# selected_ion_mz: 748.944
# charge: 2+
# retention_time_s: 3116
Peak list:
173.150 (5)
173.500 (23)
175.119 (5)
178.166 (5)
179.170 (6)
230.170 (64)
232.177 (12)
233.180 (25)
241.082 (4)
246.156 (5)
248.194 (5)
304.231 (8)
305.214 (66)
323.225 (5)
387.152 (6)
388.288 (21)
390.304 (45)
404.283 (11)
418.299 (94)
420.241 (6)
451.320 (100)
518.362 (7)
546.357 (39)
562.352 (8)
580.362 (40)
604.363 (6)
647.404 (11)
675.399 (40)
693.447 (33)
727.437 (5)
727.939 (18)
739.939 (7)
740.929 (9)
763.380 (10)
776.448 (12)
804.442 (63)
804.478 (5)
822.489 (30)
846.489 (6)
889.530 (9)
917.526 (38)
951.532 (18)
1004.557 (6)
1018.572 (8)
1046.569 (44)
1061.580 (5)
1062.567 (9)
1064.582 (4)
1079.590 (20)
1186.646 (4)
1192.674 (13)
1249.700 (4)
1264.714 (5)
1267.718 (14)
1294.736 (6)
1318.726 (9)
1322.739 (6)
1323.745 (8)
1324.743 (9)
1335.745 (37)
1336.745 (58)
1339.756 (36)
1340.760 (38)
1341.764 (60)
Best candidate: [+304.2071]-LQEELEK[+304.2071] (0.99)
Modifications: a TMTpro tag on the N-terminus and a TMTpro tag on K7 | Intensity explained: 57% | Backbone bonds with an ion: 6 of 6 | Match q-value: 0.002 | Precursor neutral mass: 1495.873 Da | Residues whose order the peaks leave open: none
What each peak is: intact tag 305.214 | int(QEE) 387.152 | a(1) 390.304 | b(1) 418.299 | y(1) 451.320 | a(2) 518.362 | b(2) 546.357 | y(2)-H2O 562.352 | y(2) 580.362 | a(3) 647.404 | b(3) 675.399 | y(3) 693.447 | precursor-H2O^2 739.939 | a(4) 776.448 | b(4) 804.442 | y(4)-H2O 804.478 | y(4) 822.489 | a(5) 889.530 | b(5) 917.526 | y(5) 951.532 | a(6) 1018.572 | b(6) 1046.569 | y(6)-H2O 1061.580 | y(6)-NH3 1062.567 | y(6) 1079.590

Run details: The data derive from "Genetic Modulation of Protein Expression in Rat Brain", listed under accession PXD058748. Material from Rattus norvegicus was analysed. Conditions of this sample: material: whole brain. Protein cleavage by trypsin. Setup: Orbitrap Fusion, HCD.